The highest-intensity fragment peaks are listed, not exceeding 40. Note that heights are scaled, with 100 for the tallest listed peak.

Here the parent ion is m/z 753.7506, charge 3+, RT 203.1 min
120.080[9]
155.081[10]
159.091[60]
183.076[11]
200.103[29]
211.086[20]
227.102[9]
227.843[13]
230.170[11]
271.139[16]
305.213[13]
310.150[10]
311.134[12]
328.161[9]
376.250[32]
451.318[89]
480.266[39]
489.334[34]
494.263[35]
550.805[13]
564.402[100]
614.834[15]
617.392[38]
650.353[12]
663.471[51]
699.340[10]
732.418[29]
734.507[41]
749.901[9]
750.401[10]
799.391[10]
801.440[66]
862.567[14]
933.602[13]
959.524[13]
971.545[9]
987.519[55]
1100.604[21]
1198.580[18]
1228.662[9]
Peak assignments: 159.091 imm(W), 200.103 int QA, 271.139 int AQA, 305.213 intact tag, 328.161 int QAQ, 376.250 b1, 451.318 y1, 489.334 b2, 564.402 y2, 617.392 b3, 663.471 y3, 732.418 b4, 734.507 y4, 801.440 b5-H3PO4, 862.567 y5, 933.602 y6, 987.519 b6-H3PO4, 1100.604 b7-H3PO4, 1198.580 b7, 1228.662 b8-H3PO4
Best hit: (+304.21)-ALQDS(+79.97)WLQAQAVLK(+304.21) [confident, 99%]
Formula: C87[13C]14H166N21[15N]4O30P
Monoisotopic mass: 2258.2321 Da
Mass error: -0.9 ppm
Explained intensity: 72%
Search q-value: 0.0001
Protein: Centrosome-associated protein CEP250 (CEP250, Q9BV73)
Taxon: Homo sapiens

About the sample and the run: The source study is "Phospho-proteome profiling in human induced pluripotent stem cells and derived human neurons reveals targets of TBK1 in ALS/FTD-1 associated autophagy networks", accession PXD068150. Sample organism: Homo sapiens. Sample details: method: TMTpro 18-plex, Orbitrap HCD MS2. Protease for the digest: trypsin. Spectra were acquired by HCD fragmentation.